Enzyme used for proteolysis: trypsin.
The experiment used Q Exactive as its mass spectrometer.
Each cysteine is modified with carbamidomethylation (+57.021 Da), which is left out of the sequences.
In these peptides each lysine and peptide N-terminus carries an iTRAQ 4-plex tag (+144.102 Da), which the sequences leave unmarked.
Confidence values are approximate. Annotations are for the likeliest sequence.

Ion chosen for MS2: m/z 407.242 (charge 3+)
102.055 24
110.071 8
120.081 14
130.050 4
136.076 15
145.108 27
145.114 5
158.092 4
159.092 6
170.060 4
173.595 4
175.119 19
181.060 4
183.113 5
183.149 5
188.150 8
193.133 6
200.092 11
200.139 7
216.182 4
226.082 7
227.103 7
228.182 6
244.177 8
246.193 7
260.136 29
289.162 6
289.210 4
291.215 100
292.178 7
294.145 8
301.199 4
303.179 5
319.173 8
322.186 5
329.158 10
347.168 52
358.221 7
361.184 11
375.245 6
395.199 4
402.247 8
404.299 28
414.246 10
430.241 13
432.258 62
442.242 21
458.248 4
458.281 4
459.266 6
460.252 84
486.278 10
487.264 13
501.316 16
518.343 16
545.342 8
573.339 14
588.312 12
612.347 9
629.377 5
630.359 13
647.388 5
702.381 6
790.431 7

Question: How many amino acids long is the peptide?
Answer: 8 residues in total.

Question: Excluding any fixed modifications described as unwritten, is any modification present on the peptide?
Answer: The answer is no.

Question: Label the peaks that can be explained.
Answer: 102.055: E immonium; 145.108: whole tag; 260.136: b1; 291.215: y1; 319.173: a2; 329.158: b2-H2O; 347.168: b2; 404.299: y2; 432.258: a3; 442.242: b3-H2O; 460.252: b3; 501.316: y3-NH3; 518.343: y3; 545.342: a4; 573.339: b4; 629.377: y4-H2O; 630.359: y4-NH3; 647.388: y4; 702.381: b5

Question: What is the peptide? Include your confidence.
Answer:
* DSLIENLK	very strong, 99%

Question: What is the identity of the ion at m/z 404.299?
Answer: The annotation at m/z 404.299 is y2, which stands for the last 2 residues (LK), charge 1+.

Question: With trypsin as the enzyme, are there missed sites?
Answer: No missed sites.